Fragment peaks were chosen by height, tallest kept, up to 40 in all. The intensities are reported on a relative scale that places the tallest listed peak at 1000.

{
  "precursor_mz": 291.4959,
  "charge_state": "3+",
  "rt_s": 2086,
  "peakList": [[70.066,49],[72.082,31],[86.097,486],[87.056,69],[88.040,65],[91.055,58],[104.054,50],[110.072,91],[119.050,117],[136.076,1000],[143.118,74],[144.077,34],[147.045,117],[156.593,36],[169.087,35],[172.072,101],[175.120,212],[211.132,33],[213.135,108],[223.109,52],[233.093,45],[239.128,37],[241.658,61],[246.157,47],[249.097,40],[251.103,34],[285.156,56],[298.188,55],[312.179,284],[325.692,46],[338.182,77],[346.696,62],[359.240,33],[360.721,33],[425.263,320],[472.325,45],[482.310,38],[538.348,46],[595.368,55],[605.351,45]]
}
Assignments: {"y1": 175.120, "y2": 312.179, "y2++": 156.593, "y3": 425.263, "y3++": 213.135, "y4": 538.348, "y5": 595.368, "y5++": 298.188, "y6-NH3++": 346.696, "internal NG-CO": 144.077, "internal NG": 172.072, "internal NGL": 285.156, "imm L/I": 86.097, "imm N": 87.056, "imm H": 110.072, "imm Y": 136.076}
Interpretation: YNGLIHR - 0.99
Modified residues: none
Molecular formula: C39H61N13O10
Theoretical neutral mass: 871.4664 Da
Explained intensity: 70%
Backbone bonds with an ion: 5 of 6
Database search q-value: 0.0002
Protein match: Large ribosomal subunit protein eL28 (RPL28, P46779)
Precursor neutral mass: 871.466 Da
Residues whose order the peaks leave open: Y1-N2

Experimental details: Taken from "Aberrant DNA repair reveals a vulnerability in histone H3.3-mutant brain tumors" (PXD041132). Organism of origin: Homo sapiens. The sample: strain: U2OS; material: cells (histone gel bands from total extract). Enzyme: trypsin. Instrument used: Q Exactive HF. Fragmentation used: HCD.